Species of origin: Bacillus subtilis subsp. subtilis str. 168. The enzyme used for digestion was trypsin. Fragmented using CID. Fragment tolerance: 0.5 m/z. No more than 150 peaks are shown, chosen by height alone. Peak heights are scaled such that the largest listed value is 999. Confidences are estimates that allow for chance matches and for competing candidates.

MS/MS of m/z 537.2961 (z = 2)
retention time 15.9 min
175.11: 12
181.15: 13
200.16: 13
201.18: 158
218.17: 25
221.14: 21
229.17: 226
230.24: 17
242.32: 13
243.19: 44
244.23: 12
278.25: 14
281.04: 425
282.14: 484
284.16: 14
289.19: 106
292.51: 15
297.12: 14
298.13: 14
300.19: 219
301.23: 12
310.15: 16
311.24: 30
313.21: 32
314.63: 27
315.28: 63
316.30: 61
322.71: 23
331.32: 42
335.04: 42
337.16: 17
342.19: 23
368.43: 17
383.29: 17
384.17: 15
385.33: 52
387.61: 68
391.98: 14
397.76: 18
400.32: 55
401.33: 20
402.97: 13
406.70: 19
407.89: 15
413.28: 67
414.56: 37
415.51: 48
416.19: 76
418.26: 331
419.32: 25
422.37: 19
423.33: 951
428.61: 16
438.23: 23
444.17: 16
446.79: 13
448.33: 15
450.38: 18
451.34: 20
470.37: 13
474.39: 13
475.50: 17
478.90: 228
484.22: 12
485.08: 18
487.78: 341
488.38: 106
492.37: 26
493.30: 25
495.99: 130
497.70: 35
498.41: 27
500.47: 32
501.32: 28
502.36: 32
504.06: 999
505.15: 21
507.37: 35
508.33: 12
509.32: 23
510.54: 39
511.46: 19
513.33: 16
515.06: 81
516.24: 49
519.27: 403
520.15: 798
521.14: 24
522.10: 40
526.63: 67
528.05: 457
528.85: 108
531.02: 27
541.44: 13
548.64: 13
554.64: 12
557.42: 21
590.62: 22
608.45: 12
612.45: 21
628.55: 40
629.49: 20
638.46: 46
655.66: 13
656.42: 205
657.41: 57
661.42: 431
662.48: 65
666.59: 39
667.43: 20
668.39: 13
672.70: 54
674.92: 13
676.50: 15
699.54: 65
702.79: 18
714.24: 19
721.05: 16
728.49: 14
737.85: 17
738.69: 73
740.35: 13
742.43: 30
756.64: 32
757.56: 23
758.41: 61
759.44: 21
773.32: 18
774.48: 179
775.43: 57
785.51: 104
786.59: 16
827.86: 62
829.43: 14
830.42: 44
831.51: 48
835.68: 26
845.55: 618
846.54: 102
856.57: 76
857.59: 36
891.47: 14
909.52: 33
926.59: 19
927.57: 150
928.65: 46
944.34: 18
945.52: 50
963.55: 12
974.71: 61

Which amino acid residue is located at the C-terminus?
Residue: lysine (K).

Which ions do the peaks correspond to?
y2 +AK at 218.17 | y3 +A at 289.19 | y4 +E at 418.26 | y6 +KD at 661.42 | y7 +L at 774.48 | y8 +A at 845.55 | y8(2+) at 423.33 | y9(2+) +E at 487.78 | b2 +VE at 229.17 | b3 +A at 300.19 | b4 +L at 413.28 | b6 +KD at 656.42 | b7 +E at 785.51 | b8 +A at 856.57 | b9 +A at 927.57 | y9-H2O(2+) at 478.90 | b3-H2O at 282.14 | b6-H2O at 638.46 | b9-H2O at 909.52 | a4 at 385.33 | a2 or y2-NH3 at 201.18 | precursor-H2O(2+) at 528.05 | y4 M+1 at 419.32 | b6 M+1 at 657.41 | y6 M+1 at 662.48 | y7 M+1 at 775.43 | b7 M+1 at 786.59 | y8 M+1 at 846.54 | b8 M+1 at 857.59 | b9 M+1 at 928.65

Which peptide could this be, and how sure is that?
VEALKDEAAK
Posterior probability: 0.99
Lower-ranked matches: none

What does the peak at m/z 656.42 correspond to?
That's b6 at m/z 656.42, in other words the first 6 residues (VEALKD), charge 1+.

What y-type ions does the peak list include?
y2, y3, y4, y6, y7, y8 and y9.